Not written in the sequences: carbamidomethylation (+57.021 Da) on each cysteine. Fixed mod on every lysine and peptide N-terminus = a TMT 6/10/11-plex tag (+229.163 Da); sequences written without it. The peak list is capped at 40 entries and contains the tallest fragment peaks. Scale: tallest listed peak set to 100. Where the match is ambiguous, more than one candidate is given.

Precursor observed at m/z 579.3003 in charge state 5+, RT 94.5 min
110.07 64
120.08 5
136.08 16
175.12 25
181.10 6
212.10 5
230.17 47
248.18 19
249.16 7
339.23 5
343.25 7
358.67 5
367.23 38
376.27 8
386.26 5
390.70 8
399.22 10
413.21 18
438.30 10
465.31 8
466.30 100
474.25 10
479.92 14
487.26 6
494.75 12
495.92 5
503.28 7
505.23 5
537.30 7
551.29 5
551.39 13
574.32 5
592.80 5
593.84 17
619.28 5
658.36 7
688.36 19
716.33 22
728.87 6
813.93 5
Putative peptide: ICANHYITPM[+15.9949]MELKPNAGSDR - possible; else ICANHYITPMM[+15.9949]ELKPNAGSDR - possible
Source protein: Ran-specific GTPase-activating protein (Ranbp1, P34022); Residues: 98-118; Species: Mus musculus; Neutral mass: 2891.465 Da
Assigned peaks (first sequence):
imm H: 110.07
imm Y: 136.08
y1: 175.12
int. PN: 212.10
cleaved tag: 230.17
b1: 343.25
y7^2+: 358.67
b5^2+: 413.21
b6^2+: 494.75
b2: 503.28
y5: 505.23
y8^2+: 537.30
b7^2+: 551.29
b3: 574.32
b8-H2O^2+: 592.80
y9^2+: 593.84
y6: 619.28
y10^2+: 658.36
b4: 688.36
y7: 716.33

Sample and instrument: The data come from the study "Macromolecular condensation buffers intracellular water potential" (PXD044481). Source organism: Mus musculus. Protease for the digest: trypsin. Recorded with HCD fragmentation (instrument: Q Exactive).